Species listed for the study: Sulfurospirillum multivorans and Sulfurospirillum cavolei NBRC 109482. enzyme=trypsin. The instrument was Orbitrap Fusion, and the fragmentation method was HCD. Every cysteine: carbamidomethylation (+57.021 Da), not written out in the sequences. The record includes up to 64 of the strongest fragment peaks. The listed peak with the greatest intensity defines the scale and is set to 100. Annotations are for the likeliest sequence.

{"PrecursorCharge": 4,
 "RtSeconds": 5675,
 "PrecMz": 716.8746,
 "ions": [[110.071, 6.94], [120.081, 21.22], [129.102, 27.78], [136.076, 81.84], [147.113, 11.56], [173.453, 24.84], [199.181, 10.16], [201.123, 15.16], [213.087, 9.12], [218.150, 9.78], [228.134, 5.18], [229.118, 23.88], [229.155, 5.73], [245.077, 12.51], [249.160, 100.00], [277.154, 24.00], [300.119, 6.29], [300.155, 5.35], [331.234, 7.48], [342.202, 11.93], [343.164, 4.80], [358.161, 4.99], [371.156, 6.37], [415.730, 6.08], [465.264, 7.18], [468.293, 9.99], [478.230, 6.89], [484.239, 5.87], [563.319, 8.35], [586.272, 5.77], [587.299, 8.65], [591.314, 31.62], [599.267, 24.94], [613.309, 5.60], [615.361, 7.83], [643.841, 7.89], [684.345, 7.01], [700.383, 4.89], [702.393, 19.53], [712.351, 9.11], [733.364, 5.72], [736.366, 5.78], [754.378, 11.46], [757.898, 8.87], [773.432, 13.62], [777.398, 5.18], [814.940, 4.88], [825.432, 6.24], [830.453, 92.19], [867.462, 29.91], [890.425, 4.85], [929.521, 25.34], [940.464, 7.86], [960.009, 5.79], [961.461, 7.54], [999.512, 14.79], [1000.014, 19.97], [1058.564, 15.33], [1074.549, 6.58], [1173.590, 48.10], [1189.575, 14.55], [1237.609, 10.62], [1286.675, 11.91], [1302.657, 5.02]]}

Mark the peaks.
- y1, 147.113
- y2, 218.150
- y3, 331.234
- y4, 468.293
- y5, 615.361
- y6, 702.393
- y7, 773.432
- y8, 830.453
- y8(2+), 415.730
- y9, 929.521
- y9(2+), 465.264
- y10, 1058.564
- y11, 1173.590
- y11(2+), 587.299
- y12, 1286.675
- y12(2+), 643.841
- y13(2+), 700.383
- y14(2+), 757.898
- y19(2+), 999.512
- b2, 277.154
- b6, 754.378
- b7, 867.462
- b11, 1237.609
- b13(2+), 733.364
- y1-H2O, 129.102
- y2-NH3, 201.123
- b6-H2O, 736.366
- a2, 249.160
- internal PD, 213.087
- internal VGA, 228.134
- internal ID, 229.118
- internal DE, 245.077
- internal PDS, 300.119
- internal AID, 300.155
- internal IDL, 342.202
- internal IDE, 358.161
- internal PDSA, 371.156
- internal SDKF, 478.230
- internal PDSAI, 484.239
- internal PDSAID, 599.267
- imm(H), 110.071
- imm(F), 120.081
- imm(Y), 136.076
- y19(2+) isotope, 1000.014

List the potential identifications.
YISDKFLPDSAIDLIDEVGASFHLAK
Estimated confidence: confident

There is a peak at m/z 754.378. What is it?
Peak at m/z 754.378, assigned b6: the first 6 residues (YISDKF), charge 1+.